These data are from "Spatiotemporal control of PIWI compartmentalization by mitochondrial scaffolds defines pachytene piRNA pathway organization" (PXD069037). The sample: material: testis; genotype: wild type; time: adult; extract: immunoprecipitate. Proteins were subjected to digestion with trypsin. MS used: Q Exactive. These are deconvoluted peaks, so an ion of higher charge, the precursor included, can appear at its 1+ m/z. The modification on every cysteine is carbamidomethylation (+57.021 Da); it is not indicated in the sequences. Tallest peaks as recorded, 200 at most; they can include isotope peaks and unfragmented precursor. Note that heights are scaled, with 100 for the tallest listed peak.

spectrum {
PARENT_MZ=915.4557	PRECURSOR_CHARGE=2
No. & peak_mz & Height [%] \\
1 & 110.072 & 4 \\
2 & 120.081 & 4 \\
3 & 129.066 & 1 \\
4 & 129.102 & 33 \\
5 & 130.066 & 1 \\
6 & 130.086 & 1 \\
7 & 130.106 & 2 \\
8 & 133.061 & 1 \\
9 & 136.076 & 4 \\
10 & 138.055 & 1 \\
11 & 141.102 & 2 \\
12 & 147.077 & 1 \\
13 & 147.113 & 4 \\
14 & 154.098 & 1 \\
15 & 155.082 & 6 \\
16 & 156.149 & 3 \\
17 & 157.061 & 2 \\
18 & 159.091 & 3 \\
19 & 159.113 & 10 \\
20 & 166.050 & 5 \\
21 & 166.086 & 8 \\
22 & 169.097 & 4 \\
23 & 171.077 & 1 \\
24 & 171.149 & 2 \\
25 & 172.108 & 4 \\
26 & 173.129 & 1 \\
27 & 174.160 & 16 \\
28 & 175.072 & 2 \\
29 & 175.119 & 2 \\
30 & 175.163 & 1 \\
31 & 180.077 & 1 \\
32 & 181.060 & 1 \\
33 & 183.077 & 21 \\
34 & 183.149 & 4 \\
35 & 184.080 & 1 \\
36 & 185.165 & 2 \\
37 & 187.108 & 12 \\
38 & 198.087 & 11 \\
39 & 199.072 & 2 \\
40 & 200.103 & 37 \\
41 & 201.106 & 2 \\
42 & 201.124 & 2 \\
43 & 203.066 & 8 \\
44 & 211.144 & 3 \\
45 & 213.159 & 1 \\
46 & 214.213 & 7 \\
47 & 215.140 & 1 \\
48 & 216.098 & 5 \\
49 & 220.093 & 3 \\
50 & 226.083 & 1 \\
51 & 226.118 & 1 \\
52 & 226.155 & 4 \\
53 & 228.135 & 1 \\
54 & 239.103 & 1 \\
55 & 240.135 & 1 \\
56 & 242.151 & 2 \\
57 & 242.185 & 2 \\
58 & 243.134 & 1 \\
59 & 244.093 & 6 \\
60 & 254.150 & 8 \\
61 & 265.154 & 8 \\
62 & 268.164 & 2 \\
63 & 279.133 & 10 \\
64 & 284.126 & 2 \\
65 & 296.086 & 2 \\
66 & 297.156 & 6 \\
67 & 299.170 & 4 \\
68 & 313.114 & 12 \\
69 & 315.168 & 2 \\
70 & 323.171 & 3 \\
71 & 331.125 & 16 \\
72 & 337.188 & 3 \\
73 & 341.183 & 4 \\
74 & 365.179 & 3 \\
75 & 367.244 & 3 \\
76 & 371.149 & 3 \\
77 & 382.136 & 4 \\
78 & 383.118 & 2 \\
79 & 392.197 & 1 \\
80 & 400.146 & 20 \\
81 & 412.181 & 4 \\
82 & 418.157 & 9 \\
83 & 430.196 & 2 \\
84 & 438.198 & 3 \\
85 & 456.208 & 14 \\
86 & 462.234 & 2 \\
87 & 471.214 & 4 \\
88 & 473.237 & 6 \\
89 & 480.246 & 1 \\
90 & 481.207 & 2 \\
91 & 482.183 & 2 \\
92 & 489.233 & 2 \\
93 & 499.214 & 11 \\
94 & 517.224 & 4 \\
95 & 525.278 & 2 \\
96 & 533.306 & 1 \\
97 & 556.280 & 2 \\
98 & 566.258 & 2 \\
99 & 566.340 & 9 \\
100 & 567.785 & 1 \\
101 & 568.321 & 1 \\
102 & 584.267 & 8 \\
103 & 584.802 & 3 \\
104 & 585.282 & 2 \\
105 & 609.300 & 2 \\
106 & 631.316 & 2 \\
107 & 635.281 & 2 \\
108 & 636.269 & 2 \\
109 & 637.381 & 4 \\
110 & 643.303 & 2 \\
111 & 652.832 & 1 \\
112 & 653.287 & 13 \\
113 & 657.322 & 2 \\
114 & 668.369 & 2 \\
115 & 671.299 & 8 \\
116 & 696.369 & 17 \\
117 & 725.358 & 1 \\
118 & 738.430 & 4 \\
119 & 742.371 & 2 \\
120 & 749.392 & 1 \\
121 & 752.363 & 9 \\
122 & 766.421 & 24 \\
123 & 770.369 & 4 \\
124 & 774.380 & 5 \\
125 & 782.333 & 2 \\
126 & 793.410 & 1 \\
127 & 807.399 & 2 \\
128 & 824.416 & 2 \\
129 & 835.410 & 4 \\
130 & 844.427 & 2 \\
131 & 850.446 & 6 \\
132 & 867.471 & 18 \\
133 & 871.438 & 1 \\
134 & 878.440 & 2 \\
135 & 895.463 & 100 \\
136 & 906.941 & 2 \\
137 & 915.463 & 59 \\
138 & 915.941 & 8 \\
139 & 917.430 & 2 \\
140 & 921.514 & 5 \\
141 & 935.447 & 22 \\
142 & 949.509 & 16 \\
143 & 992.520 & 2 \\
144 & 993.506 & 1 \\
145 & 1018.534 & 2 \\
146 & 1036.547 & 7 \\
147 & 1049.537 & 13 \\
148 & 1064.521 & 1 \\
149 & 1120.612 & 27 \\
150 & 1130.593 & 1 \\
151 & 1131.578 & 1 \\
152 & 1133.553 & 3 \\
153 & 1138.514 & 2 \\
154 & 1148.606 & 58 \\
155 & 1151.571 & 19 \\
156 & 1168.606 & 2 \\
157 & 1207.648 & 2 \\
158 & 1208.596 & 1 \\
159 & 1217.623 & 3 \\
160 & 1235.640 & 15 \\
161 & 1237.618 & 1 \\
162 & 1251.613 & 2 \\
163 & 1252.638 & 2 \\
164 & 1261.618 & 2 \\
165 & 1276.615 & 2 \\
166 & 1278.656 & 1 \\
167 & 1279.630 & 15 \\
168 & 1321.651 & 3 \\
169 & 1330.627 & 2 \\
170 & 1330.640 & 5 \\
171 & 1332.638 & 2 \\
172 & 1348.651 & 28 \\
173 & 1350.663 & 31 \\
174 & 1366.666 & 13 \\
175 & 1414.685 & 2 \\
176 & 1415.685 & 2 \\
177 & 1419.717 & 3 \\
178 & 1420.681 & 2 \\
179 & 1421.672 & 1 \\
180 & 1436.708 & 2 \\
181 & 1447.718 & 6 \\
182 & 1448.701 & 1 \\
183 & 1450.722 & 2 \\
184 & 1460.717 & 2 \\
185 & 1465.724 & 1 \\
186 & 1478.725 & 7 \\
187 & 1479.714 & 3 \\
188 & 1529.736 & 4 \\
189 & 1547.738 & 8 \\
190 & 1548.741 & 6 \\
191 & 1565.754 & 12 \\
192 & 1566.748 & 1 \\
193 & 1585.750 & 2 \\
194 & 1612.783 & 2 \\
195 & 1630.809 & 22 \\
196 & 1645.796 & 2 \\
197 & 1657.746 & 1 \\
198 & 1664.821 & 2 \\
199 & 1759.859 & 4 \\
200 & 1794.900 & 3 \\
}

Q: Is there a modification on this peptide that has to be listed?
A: Modifications to report: none.

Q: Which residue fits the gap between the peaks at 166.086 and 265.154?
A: Peak-to-peak difference 99.068; matches valine (V), residue mass 99.068.

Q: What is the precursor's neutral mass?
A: Multiplying (m/z − 1.00728) by 2 gives a neutral mass of 1828.897 Da.

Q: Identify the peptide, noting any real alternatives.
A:
  AQPLRAEEPGVSDQSVF (prob. 0.99)

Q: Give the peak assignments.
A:
120.081,imm(F)
155.082,internal-PG
159.113,internal-VS-CO
166.086,y1
169.097,internal-VS-H2O
172.108,a2
175.072,internal-SD-CO
183.077,b2-NH3
183.149,internal-PL-CO
184.080,b2-NH3 isotope
187.108,internal-VS
198.087,internal-QS-H2O
200.103,b2
201.106,b2 isotope
203.066,internal-SD
211.144,internal-PL
216.098,internal-QS
226.118,internal-QP
244.093,internal-DQ
254.150,internal-PGV
265.154,y2
284.126,internal-EPG
297.156,b3
313.114,internal-SDQ-H2O
315.168,internal-QSV
331.125,internal-SDQ
341.183,internal-PGVS
367.244,internal-PLR
418.157,internal-SDQS
430.196,internal-VSDQ
456.208,internal-PGVSD
462.234,y4-H2O
480.246,y4
525.278,b10^2
566.340,b5
584.267,internal-PGVSDQ
637.381,b6
696.369,internal-PLRAEE
738.430,a7
749.392,b7-NH3
766.421,b7
774.380,b15-H2O^2
807.399,y15-NH3^2
867.471,a8
878.440,b8-NH3
895.463,b8
906.941,p-NH3^2
917.430,y9-H2O
935.447,y9
992.520,b9
1049.537,b10
1120.612,a11
1130.593,b11-H2O
1131.578,b11-NH3
1148.606,b11
1207.648,a12
1217.623,b12-H2O
1235.640,b12
1350.663,b13
1420.681,y13
1421.672,y13 isotope
1450.722,a14
1460.717,b14-H2O
1478.725,b14
1547.738,b15-H2O
1548.741,b15-H2O isotope
1565.754,b15
1566.748,b15 isotope
1612.783,y15-H2O
1630.809,y15
1664.821,b16

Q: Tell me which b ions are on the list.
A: b2, b3, b5, b6, b7, b8, b9, b10, b11, b12, b13, b14, b15 and b16.

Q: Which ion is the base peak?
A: The m/z 895.463 peak is b8, meaning the first 8 residues (AQPLRAEE), charge 1+.

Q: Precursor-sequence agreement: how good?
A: The error is +0.7 ppm relative to the theoretical m/z of 915.4550.